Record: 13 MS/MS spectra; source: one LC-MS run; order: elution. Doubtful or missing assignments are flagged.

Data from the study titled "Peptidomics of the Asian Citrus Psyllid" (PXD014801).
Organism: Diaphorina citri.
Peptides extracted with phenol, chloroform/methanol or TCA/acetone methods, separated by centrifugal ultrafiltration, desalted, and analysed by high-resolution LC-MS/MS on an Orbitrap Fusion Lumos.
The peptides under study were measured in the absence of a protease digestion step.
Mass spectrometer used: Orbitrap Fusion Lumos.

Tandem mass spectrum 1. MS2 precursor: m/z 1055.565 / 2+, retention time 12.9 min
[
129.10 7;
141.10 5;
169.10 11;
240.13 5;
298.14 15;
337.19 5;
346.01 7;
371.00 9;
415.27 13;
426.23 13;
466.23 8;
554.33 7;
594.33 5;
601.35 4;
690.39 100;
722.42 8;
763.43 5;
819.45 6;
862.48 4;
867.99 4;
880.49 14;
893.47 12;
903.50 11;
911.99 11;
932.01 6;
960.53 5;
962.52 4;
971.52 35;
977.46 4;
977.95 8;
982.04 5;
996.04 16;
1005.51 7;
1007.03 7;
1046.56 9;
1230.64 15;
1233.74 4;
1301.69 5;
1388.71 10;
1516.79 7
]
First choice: PAPAEKKSAPKKTGAASGGAGGAT, 99%
Elemental formula: C89H152N28O31
Calculated monoisotopic mass: 2109.1178 Da
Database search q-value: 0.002
Assigned peaks:
| m/z | ion |
|---|---|
| 1005.51 | y13 |
| 1230.64 | y15 |
| 1301.69 | y16 |
| 1388.71 | y17 |
| 1516.79 | y18 |
| 971.52 | y22 2+ |
| 1007.03 | y23 2+ |
| 169.10 | b2 |
| 337.19 | b4 |
| 466.23 | b5 |
| 594.33 | b6 |
| 722.42 | b7 |
| 880.49 | b9 |
| 1233.74 | b12 |
| 867.99 | b19 2+ |
| 903.50 | b20 2+ |
| 932.01 | b21 2+ |
| 960.53 | b22 2+ |
| 996.04 | b23 2+ |
| 962.52 | y22-H2O 2+ |
| 862.48 | b9-H2O |
| 141.10 | a2 |
| 1046.56 | p-H2O 2+ |
| 240.13 | int(APA) |
| 298.14 | int(PAE) |
| 415.27 | int(KKSA) |
| 426.23 | int(PAEK) |
| 554.33 | int(PAEKK) |

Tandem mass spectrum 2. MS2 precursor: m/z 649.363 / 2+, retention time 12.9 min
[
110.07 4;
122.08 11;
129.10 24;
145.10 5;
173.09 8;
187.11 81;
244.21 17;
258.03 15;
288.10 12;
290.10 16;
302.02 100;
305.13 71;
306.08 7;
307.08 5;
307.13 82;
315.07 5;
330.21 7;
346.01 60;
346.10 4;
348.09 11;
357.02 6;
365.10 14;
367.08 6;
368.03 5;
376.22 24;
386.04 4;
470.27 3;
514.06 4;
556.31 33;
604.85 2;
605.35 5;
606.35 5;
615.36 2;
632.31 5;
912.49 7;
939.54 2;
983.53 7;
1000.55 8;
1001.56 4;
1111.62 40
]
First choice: TAASKRPAEAKPA, 90%
Elemental formula: C55H96N18O18
Calculated monoisotopic mass: 1296.7150 Da
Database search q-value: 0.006
Assigned peaks:
| m/z | ion |
|---|---|
| 187.11 | y2 |
| 173.09 | b2 |
| 615.36 | b6 |
| 912.49 | b9 |
| 983.53 | b10 |
| 1111.62 | b11 |
| 556.31 | b11 2+ |
| 604.85 | b12 2+ |
| 145.10 | a2 |

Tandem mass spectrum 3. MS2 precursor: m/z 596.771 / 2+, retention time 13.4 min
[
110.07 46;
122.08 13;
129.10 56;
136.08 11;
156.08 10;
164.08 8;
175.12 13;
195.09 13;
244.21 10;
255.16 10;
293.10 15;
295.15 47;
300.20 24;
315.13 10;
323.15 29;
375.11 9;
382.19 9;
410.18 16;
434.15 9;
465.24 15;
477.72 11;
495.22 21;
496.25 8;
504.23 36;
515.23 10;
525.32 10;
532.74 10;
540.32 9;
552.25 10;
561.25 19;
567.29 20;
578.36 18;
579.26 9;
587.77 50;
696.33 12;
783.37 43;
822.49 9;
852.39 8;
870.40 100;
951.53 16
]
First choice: AGGHSSEATRYG, 99%
Elemental formula: C48H73N17O19
Calculated monoisotopic mass: 1191.5269 Da
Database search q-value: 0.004
Assigned peaks:
| m/z | ion |
|---|---|
| 496.25 | y4 |
| 567.29 | y5 |
| 696.33 | y6 |
| 783.37 | y7 |
| 870.40 | y8 |
| 504.23 | y9 2+ |
| 532.74 | y10 2+ |
| 561.25 | y11 2+ |
| 323.15 | b4 |
| 410.18 | b5 |
| 477.72 | b10 2+ |
| 852.39 | y8-H2O |
| 495.22 | y9-H2O 2+ |
| 552.25 | y11-H2O 2+ |
| 295.15 | a4 |
| 382.19 | a5 |
| 587.77 | p-H2O 2+ |
| 195.09 | int(GH) |
| 110.07 | immonium H |
| 136.08 | immonium Y |

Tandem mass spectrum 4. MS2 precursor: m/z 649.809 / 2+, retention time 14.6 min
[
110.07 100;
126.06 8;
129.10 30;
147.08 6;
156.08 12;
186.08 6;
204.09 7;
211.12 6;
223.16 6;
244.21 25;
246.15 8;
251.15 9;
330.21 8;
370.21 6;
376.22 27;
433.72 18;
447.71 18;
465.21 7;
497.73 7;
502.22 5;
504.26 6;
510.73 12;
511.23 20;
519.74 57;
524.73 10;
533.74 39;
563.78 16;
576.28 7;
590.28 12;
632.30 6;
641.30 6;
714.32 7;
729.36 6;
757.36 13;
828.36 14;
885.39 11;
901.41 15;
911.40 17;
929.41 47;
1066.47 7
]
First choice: GDARANENTHLT, 98%
Elemental formula: C51H83N19O21
Calculated monoisotopic mass: 1297.6011 Da
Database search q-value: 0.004
Assigned peaks:
| m/z | ion |
|---|---|
| 370.21 | y3 |
| 563.78 | y10 2+ |
| 714.32 | b7 |
| 828.36 | b8 |
| 929.41 | b9 |
| 465.21 | b9 2+ |
| 1066.47 | b10 |
| 533.74 | b10 2+ |
| 590.28 | b11 2+ |
| 911.40 | b9-H2O |
| 524.73 | b10-H2O 2+ |
| 901.41 | a9 |
| 641.30 | p-NH3 2+ |
| 223.16 | int(HL-CO) |
| 251.15 | int(HL) |
| 110.07 | immonium H |

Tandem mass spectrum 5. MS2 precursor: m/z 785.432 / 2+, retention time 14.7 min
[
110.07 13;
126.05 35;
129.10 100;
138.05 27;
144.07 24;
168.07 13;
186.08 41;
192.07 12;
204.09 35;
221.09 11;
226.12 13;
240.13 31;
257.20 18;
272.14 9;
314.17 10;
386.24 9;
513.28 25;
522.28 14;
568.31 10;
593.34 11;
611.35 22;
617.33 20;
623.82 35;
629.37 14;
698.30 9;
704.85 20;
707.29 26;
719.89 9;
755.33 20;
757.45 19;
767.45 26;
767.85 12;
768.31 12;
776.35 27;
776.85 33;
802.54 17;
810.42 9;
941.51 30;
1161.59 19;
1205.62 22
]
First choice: EKKKDPQVKDNQL, 85%
Elemental formula: C67H116N20O23
Calculated monoisotopic mass: 1568.8522 Da
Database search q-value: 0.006
Assigned peaks:
| m/z | ion |
|---|---|
| 617.33 | y5 |
| 941.51 | y8 |
| 386.24 | b3 |
| 629.37 | b5 |
| 719.89 | b12 2+ |
| 240.13 | b2-H2O |
| 611.35 | b5-H2O |

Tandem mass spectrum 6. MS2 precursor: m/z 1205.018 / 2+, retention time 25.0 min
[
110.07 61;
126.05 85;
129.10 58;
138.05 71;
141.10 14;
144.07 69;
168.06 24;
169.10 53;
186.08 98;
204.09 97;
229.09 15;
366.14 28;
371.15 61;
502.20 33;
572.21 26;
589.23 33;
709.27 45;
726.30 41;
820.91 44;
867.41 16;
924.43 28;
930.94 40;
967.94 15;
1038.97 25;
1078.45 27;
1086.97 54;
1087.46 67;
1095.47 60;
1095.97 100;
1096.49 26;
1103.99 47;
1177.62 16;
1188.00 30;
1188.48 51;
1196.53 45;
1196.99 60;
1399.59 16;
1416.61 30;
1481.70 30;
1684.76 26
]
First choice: SDPAMSYQIGRNAYEHNNNNN, 90%
Elemental formula: C98H145N33O37S
Calculated monoisotopic mass: 2408.0200 Da
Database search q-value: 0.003
Assigned peaks:
| m/z | ion |
|---|---|
| 726.30 | y6 |
| 1416.61 | y12 |
| 1103.99 | y19 2+ |
| 371.15 | b4 |
| 502.20 | b5 |
| 589.23 | b6 |
| 967.94 | b17 2+ |
| 229.09 | y2-H2O |
| 572.21 | y5-NH3 |
| 709.27 | y6-NH3 |
| 1399.59 | y12-NH3 |
| 1095.47 | y19-NH3 2+ |
| 110.07 | immonium H |
| 1095.97 | y19-NH3 2+ 13C |

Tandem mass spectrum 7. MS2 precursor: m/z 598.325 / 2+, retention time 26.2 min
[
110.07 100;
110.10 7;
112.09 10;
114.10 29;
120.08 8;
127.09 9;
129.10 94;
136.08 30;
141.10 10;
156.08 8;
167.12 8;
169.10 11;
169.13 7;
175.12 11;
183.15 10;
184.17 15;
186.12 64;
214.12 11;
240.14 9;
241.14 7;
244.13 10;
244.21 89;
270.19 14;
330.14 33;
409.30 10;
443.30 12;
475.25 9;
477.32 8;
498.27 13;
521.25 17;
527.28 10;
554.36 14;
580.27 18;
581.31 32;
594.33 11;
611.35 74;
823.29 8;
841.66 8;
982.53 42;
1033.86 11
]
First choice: KSPANLSQSPAP-(-0.98), 55%
Assigned peaks:
| m/z | ion |
|---|---|
| 186.12 | y2 |
| 498.27 | b5 |
| 611.35 | b6 |
| 594.33 | b6-NH3 |

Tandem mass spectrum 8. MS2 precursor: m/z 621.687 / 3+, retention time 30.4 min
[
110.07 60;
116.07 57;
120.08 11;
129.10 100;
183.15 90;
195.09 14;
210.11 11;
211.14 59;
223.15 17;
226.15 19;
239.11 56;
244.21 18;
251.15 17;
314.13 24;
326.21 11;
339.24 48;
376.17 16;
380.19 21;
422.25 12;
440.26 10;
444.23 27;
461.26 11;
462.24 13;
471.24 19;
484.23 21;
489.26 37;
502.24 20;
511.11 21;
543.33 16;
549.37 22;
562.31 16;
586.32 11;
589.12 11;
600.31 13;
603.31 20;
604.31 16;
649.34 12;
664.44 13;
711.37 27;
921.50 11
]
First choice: HTHIPKENELPIKPIP, 90%
Elemental formula: C86H139N23O23
Calculated monoisotopic mass: 1862.0414 Da
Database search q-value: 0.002
Assigned peaks:
| m/z | ion |
|---|---|
| 116.07 | y1 |
| 326.21 | y3 |
| 664.44 | y6 |
| 239.11 | b2 |
| 376.17 | b3 |
| 489.26 | b4 |
| 586.32 | b5 |
| 600.31 | b10 2+ |
| 211.14 | y2-H2O |
| 471.24 | b4-H2O |
| 461.26 | a4 |
| 339.24 | int(IPK) |
| 549.37 | int(PIKPI) |
| 711.37 | int(PKENEL) |
| 110.07 | immonium H |

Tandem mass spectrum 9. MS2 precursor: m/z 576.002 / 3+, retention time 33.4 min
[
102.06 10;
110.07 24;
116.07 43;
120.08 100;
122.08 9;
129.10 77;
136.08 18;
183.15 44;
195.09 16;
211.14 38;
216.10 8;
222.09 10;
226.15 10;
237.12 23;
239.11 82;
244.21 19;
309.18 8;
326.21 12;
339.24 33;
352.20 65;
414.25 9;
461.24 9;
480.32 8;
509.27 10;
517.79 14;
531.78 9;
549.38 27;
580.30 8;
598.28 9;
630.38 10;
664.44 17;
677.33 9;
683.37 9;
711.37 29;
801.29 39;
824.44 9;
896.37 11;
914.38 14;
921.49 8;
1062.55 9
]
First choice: THIPKENELPIKPIP, 90%
Elemental formula: C80H132N20O22
Calculated monoisotopic mass: 1724.9825 Da
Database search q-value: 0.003
Assigned peaks:
| m/z | ion |
|---|---|
| 116.07 | y1 |
| 326.21 | y3 |
| 664.44 | y6 |
| 239.11 | b2 |
| 352.20 | b3 |
| 1062.55 | b9 |
| 531.78 | b9 2+ |
| 580.30 | b10 2+ |
| 211.14 | y2-H2O |
| 630.38 | y11-H2O 2+ |
| 339.24 | int(IPK) |
| 549.38 | int(PIKPI) |
| 598.28 | int(PKENE) |
| 711.37 | int(PKENEL) |
| 102.06 | immonium E |
| 110.07 | immonium H |

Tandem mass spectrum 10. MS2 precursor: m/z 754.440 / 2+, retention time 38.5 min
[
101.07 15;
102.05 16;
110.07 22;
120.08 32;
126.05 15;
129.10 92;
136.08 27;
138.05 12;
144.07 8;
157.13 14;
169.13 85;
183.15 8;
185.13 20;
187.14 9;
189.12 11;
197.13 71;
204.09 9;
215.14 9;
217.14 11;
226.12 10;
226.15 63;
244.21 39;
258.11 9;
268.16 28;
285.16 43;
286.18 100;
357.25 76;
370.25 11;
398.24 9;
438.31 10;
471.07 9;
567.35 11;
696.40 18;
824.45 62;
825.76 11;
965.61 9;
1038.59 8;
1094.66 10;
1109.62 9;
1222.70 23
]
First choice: IATLPKLVEEQPVA, 90%
Elemental formula: C69H118N16O21
Calculated monoisotopic mass: 1506.8657 Da
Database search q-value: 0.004
Assigned peaks:
| m/z | ion |
|---|---|
| 189.12 | y2 |
| 1109.62 | y10 |
| 185.13 | b2 |
| 286.18 | b3 |
| 965.61 | b9 |
| 1094.66 | b10 |
| 1222.70 | b11 |
| 268.16 | b3-H2O |
| 157.13 | a2 |
| 438.31 | int(PKLV) |
| 567.35 | int(PKLVE) |
| 696.40 | int(PKLVEE) |
| 101.07 | immonium Q |
| 102.05 | immonium E |

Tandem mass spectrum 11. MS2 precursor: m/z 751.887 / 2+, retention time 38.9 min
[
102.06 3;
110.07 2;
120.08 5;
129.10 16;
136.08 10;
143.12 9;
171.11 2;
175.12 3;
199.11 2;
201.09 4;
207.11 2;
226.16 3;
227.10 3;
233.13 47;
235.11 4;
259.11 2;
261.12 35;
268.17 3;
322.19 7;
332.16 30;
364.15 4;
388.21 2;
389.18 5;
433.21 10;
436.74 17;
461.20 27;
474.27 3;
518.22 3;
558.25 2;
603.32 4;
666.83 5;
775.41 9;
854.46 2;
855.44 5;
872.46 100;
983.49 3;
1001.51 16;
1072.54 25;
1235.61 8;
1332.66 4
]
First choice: GIPYAEPPLNEFR, 99%
Elemental formula: C70H103N17O20
Calculated monoisotopic mass: 1501.7565 Da
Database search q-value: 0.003
Assigned peaks:
| m/z | ion |
|---|---|
| 175.12 | y1 |
| 322.19 | y2 |
| 775.41 | y6 |
| 388.21 | y6 2+ |
| 872.46 | y7 |
| 436.74 | y7 2+ |
| 1001.51 | y8 |
| 1072.54 | y9 |
| 1235.61 | y10 |
| 1332.66 | y11 |
| 666.83 | y11 2+ |
| 171.11 | b2 |
| 268.17 | b3 |
| 854.46 | y7-H2O |
| 855.44 | y7-NH3 |
| 983.49 | y8-H2O |
| 143.12 | a2 |
| 199.11 | int(EP-CO) |
| 201.09 | int(AE) |
| 207.11 | int(YA-CO) |
| 227.10 | int(EP) |
| 233.13 | int(PY-CO) |
| 235.11 | int(YA) |
| 261.12 | int(PY) |
| 332.16 | int(PYA) |
| 364.15 | int(YAE) |
| 461.20 | int(PYAE) |
| 558.25 | int(PYAEP) |
| 102.06 | immonium E |
| 120.08 | immonium F |
| 136.08 | immonium Y |

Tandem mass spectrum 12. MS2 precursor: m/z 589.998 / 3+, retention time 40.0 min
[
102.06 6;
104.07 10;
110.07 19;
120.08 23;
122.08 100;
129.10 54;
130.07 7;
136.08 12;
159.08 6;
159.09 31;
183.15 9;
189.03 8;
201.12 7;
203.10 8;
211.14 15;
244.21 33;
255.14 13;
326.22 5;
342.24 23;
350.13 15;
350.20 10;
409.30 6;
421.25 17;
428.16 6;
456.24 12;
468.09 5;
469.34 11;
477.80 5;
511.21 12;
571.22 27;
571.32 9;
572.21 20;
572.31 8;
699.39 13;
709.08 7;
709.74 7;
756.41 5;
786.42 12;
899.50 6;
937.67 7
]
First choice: ANKKENAIISPFSLHV, 90%
Elemental formula: C80H130N22O23
Calculated monoisotopic mass: 1766.9679 Da
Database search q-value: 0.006
Assigned peaks:
| m/z | ion |
|---|---|
| 255.14 | y2 |
| 699.39 | y6 |
| 350.20 | y6 2+ |
| 786.42 | y7 |
| 899.50 | y8 |
| 571.32 | b5 |
| 756.41 | b7 |
| 102.06 | immonium E |
| 110.07 | immonium H |
| 120.08 | immonium F |

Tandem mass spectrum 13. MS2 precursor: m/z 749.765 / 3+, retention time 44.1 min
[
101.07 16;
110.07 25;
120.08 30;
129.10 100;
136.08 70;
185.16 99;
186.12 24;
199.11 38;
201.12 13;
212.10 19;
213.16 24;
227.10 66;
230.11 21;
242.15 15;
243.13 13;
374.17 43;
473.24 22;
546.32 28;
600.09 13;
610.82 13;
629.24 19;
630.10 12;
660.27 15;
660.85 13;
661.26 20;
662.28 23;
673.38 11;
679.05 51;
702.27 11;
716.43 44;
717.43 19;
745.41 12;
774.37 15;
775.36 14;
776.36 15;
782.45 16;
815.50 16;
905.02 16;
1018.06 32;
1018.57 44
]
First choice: VLPEFVKKSFQEVGLGKTQL, 90%
Elemental formula: C105H171N25O29
Calculated monoisotopic mass: 2246.2675 Da
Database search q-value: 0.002
Assigned peaks:
| m/z | ion |
|---|---|
| 546.32 | y5 |
| 716.43 | y7 |
| 815.50 | y8 |
| 905.02 | y16 2+ |
| 1018.06 | y18 2+ |
| 679.05 | y18 3+ |
| 213.16 | b2 |
| 242.15 | y2-H2O |
| 243.13 | y2-NH3 |
| 185.16 | a2 |
| 374.17 | int(PEF) |
| 473.24 | int(PEFV) |
| 101.07 | immonium Q |
| 120.08 | immonium F |
| 1018.57 | y18 2+ 13C |